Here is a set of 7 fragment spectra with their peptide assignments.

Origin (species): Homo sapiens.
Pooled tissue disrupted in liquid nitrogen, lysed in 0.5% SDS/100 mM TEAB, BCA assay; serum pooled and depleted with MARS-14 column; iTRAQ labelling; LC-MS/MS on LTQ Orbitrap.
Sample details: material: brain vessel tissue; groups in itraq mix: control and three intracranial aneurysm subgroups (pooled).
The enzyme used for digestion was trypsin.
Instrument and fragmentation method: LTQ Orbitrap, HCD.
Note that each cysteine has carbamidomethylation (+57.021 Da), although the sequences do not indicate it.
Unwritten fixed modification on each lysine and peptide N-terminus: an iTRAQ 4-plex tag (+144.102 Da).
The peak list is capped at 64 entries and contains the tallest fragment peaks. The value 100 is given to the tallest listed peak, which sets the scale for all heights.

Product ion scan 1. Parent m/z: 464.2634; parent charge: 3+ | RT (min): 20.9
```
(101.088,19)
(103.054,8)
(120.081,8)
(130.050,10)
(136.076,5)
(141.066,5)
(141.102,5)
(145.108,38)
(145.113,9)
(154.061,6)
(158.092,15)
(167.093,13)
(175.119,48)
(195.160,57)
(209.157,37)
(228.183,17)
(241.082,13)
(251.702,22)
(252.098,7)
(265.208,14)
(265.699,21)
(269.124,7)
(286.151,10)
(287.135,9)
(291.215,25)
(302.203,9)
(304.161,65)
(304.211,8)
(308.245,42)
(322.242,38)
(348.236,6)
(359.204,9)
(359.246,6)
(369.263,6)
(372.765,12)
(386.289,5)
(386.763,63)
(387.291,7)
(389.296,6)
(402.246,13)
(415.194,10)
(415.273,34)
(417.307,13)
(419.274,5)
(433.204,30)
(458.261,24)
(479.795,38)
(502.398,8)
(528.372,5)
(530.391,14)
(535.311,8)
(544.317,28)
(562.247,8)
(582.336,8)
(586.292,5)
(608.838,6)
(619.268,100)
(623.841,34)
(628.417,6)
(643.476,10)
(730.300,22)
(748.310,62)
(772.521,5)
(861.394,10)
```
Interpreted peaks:
175.12  y1
304.16  y2
433.20  y3
562.25  y4
619.27  y5
748.31  y6
861.39  y7
417.31  b1
209.16  b1++
530.39  b2
265.70  b2++
643.48  b3
322.24  b3++
772.52  b4
386.76  b4++
415.27  b5++
479.80  b6++
544.32  b7++
608.84  b8++
158.09  y1-NH3
286.15  y2-H2O
287.14  y2-NH3
415.19  y3-H2O
730.30  y6-H2O
535.31  b7-H2O++
502.40  a2
458.26  p-H2O+++
145.11  whole tag
Likeliest peptide: KLLEGEEER (confidence 0.99)
Calculated mass: 1389.7707 Da | Residues the ladder does not order: none

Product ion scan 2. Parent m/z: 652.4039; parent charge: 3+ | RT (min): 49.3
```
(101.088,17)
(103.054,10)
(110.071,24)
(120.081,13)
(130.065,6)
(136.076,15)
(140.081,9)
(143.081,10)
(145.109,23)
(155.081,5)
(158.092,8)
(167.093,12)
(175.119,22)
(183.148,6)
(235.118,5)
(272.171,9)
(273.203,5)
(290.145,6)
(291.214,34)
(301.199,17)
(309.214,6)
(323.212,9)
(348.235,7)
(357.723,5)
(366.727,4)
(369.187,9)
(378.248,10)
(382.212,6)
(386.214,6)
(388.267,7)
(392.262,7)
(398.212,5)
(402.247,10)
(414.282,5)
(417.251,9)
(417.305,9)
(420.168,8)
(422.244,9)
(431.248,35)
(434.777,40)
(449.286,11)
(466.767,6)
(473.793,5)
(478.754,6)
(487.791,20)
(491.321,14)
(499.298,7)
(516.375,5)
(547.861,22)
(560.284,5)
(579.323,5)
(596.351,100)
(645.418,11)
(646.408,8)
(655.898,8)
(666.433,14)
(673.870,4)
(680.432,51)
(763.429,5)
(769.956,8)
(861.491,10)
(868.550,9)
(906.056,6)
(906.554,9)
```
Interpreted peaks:
175.12  y1
272.17  y2
386.21  y3
499.30  y4
596.35  y5
868.55  y6
434.78  y6++
491.32  y7++
547.86  y8++
655.90  y10++
769.96  y12++
417.31  b1
516.38  b2
645.42  b3
323.21  b3++
366.73  b4++
861.49  b5
431.25  b5++
487.79  b6++
680.43  b8++
158.09  y1-NH3
369.19  y3-NH3
579.32  y5-NH3
357.72  b4-H2O++
422.24  b5-H2O++
646.41  p-H2O+++
145.11  whole tag
Likeliest peptide: KVESELIKPINPR (confidence 0.99)
Calculated mass: 1954.1941 Da | Residues the ladder does not order: none

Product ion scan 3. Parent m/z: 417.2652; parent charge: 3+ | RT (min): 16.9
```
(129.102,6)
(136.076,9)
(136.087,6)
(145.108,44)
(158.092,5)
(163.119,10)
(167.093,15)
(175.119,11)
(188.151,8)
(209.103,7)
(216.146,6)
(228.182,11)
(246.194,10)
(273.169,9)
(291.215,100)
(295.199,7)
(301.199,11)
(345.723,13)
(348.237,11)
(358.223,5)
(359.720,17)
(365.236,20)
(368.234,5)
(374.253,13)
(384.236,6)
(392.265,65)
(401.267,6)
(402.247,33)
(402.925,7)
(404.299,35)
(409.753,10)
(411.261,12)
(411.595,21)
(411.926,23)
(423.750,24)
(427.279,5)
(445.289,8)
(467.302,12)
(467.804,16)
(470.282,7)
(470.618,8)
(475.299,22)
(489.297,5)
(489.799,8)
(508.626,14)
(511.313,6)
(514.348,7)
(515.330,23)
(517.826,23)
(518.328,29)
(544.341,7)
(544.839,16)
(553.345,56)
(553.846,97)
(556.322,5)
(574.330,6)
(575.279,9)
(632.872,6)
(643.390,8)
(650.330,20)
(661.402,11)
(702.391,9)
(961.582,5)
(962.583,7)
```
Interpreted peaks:
291.22  y1
404.30  y2
661.40  y4
467.30  y5++
517.83  y6++
216.15  b1
295.20  b3++
359.72  b4++
423.75  b5++
514.35  y3-H2O
515.33  y3-NH3
643.39  y4-H2O
188.15  a1
411.26  p-H2O+++
411.60  p-NH3+++
145.11  whole tag
411.93  p-NH3+++ 13C
518.33  y6++ 13C
Likeliest peptide: ATKEQLK (confidence 0.99)
Calculated mass: 1248.7767 Da | Residues the ladder does not order: none

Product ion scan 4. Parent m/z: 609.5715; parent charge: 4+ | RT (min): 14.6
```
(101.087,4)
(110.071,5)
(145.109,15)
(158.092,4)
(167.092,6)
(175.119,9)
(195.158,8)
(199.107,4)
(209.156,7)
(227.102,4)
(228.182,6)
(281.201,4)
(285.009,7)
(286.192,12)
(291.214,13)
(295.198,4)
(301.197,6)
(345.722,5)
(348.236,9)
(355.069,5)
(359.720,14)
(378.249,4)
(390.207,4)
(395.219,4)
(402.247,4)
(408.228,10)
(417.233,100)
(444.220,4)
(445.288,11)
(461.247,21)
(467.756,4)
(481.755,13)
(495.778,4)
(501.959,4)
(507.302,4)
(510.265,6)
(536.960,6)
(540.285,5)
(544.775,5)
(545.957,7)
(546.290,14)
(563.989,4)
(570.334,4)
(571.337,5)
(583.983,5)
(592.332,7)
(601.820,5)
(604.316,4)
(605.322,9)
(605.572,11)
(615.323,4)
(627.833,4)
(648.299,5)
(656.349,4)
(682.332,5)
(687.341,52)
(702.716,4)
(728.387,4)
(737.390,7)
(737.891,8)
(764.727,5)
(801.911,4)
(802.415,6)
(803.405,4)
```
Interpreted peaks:
175.12  y1
390.21  y3
461.25  y4
687.34  y6
737.39  y12++
801.91  y13++
209.16  b1++
295.20  b3++
359.72  b4++
417.23  b5++
481.76  b6++
510.27  b7++
682.33  b10++
545.96  b11+++
158.09  y1-NH3
444.22  y4-NH3
592.33  y9-NH3++
728.39  y12-H2O++
286.19  b3-H2O++
408.23  b5-H2O++
544.78  b8-H2O++
605.32  p-NH3++++
199.11  int(PE-CO)
227.10  int(PE)
145.11  whole tag
605.57  p-NH3++++ 13C
737.89  y12++ 13C
802.42  y13++ 13C
Likeliest peptide: KATEDEGSEQKIPEATNR (confidence 0.99)
Calculated mass: 2434.2665 Da | Residues the ladder does not order: A2-T3, S8-Q10, P13-E14, T16-N17

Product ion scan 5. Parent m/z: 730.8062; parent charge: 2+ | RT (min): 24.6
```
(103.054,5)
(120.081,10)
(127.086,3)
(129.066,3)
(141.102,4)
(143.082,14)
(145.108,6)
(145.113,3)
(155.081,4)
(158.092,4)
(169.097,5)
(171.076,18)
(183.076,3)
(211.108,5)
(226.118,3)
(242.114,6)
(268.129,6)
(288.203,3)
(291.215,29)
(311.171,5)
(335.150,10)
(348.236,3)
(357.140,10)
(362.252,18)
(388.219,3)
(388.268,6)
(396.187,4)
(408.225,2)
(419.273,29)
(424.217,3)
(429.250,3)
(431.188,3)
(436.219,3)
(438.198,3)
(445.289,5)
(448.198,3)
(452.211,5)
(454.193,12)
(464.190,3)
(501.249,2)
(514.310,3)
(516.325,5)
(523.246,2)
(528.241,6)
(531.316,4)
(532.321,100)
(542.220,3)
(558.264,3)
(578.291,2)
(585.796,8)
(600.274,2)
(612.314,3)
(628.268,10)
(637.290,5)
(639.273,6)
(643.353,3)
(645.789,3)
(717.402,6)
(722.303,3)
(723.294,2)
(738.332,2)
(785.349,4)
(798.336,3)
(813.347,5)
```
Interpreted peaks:
335.15  y2
464.19  y3
723.29  y5
452.21  b2
523.25  b3
637.29  b4
738.33  b5
158.09  y1-NH3
424.22  a2
722.30  p-NH3++
120.08  Imm-F
145.11  whole tag
Likeliest peptide: FCANTCVECR (confidence 0.90)
Calculated mass: 1459.6128 Da | Residues the ladder does not order: F1-C2, C6-V7, C9-R10

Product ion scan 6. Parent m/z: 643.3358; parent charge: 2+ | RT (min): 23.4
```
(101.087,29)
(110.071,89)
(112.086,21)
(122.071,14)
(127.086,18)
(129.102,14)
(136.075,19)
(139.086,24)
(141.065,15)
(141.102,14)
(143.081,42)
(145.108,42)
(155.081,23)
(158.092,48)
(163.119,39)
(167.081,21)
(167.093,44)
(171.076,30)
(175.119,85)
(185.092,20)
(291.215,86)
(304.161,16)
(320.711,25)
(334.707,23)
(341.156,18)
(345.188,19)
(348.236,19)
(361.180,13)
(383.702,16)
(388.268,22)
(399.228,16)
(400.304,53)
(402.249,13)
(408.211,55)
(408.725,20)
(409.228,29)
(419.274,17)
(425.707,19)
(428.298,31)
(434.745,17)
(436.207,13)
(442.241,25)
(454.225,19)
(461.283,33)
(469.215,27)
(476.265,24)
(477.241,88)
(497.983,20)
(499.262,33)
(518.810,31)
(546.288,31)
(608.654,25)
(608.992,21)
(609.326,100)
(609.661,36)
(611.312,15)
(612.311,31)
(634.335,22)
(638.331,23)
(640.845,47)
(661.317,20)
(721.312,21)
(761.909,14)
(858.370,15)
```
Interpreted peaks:
175.12  y1
477.24  y4
721.31  y6
858.37  y7
428.30  b3
499.26  b8++
158.09  y1-NH3
400.30  a3
634.34  p-H2O++
110.07  Imm-H
112.09  Imm-R-NH3
145.11  whole tag
Likeliest peptide: LGIHEDSTNR (confidence 0.98)
Calculated mass: 1284.6544 Da | Residues the ladder does not order: L1-I3, E5-D6, S7-T8

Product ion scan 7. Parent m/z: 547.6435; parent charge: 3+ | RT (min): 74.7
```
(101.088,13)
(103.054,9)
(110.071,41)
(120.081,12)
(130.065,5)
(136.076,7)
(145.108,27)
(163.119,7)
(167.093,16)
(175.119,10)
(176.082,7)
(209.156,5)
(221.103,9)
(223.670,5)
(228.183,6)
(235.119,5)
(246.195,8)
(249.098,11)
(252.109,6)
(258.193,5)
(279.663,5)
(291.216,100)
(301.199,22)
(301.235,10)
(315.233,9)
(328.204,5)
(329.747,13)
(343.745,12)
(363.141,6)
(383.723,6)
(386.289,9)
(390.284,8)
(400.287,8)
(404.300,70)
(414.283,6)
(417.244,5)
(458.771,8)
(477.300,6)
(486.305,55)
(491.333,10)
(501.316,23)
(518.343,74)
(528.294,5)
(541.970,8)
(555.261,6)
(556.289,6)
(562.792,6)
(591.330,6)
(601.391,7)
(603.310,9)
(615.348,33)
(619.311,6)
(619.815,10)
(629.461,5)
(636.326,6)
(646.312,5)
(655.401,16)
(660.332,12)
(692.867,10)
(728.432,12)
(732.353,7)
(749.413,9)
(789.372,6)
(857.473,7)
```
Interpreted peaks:
291.22  y1
404.30  y2
518.34  y3
655.40  y4
328.20  y4++
258.19  b1
486.31  b3
615.35  b4
728.43  b5
857.47  b6
619.31  b9++
386.29  y2-H2O
501.32  y3-NH3
383.72  y5-H2O++
541.97  p-NH3+++
252.11  int(HN)
110.07  Imm-H
145.11  whole tag
Likeliest peptide: ILDEIEEHNIK (confidence 0.99)
Calculated mass: 1639.9025 Da | Residues the ladder does not order: L2-D3